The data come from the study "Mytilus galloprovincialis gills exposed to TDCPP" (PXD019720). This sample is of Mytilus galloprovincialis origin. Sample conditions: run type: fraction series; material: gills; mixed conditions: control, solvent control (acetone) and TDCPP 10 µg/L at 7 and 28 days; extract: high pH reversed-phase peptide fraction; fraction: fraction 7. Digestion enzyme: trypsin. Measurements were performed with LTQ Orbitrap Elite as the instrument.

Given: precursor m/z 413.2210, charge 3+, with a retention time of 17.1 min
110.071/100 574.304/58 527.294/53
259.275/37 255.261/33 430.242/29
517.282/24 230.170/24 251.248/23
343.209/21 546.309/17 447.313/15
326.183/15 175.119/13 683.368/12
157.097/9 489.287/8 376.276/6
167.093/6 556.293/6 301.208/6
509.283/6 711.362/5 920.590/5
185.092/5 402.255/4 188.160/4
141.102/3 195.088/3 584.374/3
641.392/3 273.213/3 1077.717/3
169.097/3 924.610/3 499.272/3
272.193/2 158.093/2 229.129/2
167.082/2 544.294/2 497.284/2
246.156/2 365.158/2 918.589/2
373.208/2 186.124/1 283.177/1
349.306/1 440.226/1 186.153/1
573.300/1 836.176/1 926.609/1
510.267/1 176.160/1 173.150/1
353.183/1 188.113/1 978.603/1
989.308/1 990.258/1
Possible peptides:
1. (+229.16)-AESGHPSPAR - confident
Modified residues: a TMT 6/10/11-plex tag on the N-terminus; Mass error: -0.2 ppm; Explained intensity: 68%; Bonds covered: 7 of 9; Neutral mass: 1236.641 Da; Order not fixed by the main ion series: E2-S3, P6-S7
Matched peaks: 110.071 imm H | 574.304 b4 | 527.294 y5 | 517.282 b3 | 230.170 intact tag | 343.209 y3 | 546.309 a4 | 326.183 y3-NH3 | 175.119 y1 | 683.368 a5 | 157.097 internal-PS-CO | 489.287 a3 | 167.093 internal-GH-CO | 556.293 b4-H2O | 301.208 b1 | 509.283 y5-H2O | 711.362 b5 | 185.092 internal-PS | 402.255 a2 | 141.102 internal-PA-CO | 195.088 internal-GH | 273.213 a1 | 169.097 internal-PA | 499.272 b3-H2O | 158.093 y1-NH3 | 229.129 y2-NH3 | 167.082 internal-PS-H2O | 246.156 y2 | 510.267 y5-NH3 | 353.183 internal-PSPA